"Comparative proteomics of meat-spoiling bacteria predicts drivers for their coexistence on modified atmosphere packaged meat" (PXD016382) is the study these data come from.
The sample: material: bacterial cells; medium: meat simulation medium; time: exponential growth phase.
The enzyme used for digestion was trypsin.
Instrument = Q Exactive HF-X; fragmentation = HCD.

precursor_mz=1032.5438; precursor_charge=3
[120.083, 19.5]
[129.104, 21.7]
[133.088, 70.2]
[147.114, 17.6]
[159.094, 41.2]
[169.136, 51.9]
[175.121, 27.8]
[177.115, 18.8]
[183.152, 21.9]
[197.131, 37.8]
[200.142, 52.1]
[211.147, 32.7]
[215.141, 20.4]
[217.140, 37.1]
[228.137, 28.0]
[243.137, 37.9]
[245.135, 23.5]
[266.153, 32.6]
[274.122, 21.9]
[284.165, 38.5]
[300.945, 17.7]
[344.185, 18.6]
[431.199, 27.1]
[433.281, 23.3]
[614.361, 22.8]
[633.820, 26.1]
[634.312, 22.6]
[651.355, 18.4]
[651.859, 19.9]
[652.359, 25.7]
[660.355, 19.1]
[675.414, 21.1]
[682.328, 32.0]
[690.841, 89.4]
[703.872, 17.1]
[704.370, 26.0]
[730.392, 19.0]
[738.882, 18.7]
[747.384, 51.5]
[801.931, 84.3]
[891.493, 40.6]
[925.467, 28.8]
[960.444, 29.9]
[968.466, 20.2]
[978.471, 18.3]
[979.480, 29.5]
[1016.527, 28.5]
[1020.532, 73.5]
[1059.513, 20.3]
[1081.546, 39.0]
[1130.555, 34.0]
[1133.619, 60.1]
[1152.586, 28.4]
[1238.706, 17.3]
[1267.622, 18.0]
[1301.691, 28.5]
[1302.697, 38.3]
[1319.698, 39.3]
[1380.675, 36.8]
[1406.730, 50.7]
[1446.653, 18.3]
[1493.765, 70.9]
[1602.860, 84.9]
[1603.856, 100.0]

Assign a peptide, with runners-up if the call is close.
IETLMNHEIANNLPVSWLETDIESAKK (almost certain, 99%)

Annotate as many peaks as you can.
129.104 y1-H2O; 147.114 y1; 159.094 imm(W); 169.136 PV-CO internal; 183.152 LP-CO internal; 197.131 PV internal; 200.142 AK internal; 211.147 LP internal; 215.141 a2; 217.140 LM-CO internal; 228.137 NL internal; 243.137 b2; 245.135 LM internal; 266.153 PVS-H2O internal; 274.122 SW internal; 284.165 PVS internal; 344.185 b3; 433.281 y4; 633.820 b11^2; 651.355 y11-H2O^2; 651.859 y11-H2O^2 iso1; 652.359 y11-H2O^2 iso2; 660.355 y11^2; 675.414 y6; 682.328 b12-NH3^2; 690.841 b12^2; 703.872 y12^2; 704.370 y12^2 iso1; 747.384 b13^2; 801.931 y14^2; 891.493 y8; 968.466 b8; 1020.532 y9; 1081.546 b9; 1133.619 y10; 1152.586 b10; 1301.691 y11-H2O; 1302.697 y11-H2O iso1; 1319.698 y11; 1380.675 b12; 1406.730 y12; 1493.765 b13; 1602.860 y14; 1603.856 y14 iso1

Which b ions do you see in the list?
b2, b3, b8, b9, b10, b11, b12 and b13.

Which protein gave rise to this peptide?
Alanine--tRNA ligase (alaS, A0AB35G0M1, Leuconostoc gelidum), residues 629 to 655; number of other genes with the same peptide: 1.

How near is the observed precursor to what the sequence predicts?
Error in ppm: +14.5 (calculated m/z 1032.5288).

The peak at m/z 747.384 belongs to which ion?
m/z 747.384 is due to b13^2, that is, the first 13 residues (IETLMNHEIANNL), charge 2+.